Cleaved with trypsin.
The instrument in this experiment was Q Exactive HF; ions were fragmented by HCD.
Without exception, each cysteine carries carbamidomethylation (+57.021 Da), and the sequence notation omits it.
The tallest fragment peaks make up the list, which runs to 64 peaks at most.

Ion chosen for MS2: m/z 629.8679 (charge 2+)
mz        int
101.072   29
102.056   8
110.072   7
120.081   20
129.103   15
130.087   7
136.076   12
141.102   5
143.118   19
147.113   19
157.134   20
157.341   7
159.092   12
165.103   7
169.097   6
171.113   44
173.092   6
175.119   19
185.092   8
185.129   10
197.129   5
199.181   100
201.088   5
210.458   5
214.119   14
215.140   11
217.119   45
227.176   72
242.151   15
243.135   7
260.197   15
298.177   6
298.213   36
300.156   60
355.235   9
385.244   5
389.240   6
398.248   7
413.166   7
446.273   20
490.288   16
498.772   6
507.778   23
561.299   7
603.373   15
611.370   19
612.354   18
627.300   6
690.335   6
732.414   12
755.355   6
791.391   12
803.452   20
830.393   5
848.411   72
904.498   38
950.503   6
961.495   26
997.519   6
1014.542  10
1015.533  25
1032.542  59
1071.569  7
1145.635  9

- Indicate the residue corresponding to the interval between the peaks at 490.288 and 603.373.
  Peak-to-peak difference 113.085; matches leucine or isoleucine (L/I), residue mass 113.084.

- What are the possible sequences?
  1) ILQTAELTELK | confident, 99%

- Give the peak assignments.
  101.072 -> Q immonium, 102.056 -> E immonium, 129.103 -> y(1)-H2O, 130.087 -> y(1)-NH3, 147.113 -> y(1), 199.181 -> a(2), 227.176 -> b(2), 260.197 -> y(2), 355.235 -> b(3), 389.240 -> y(3), 490.288 -> y(4), 507.778 -> y(9)-H2O++, 603.373 -> y(5), 732.414 -> y(6), 803.452 -> y(7), 904.498 -> y(8), 1014.542 -> y(9)-H2O, 1015.533 -> y(9)-NH3, 1145.635 -> y(10)

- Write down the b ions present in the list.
  b2 and b3.

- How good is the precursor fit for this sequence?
  Expected m/z 629.8663; deviation +2.6 ppm.

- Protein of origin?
  peptidylprolyl isomerase (LOC116308236, A0A6P8J4C0, Actinia tenebrosa), residues 657 to 667.

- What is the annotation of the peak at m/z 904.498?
  Ion: y(8). m/z: 904.498. Corresponds to the last 8 residues (TAELTELK), charge 1+.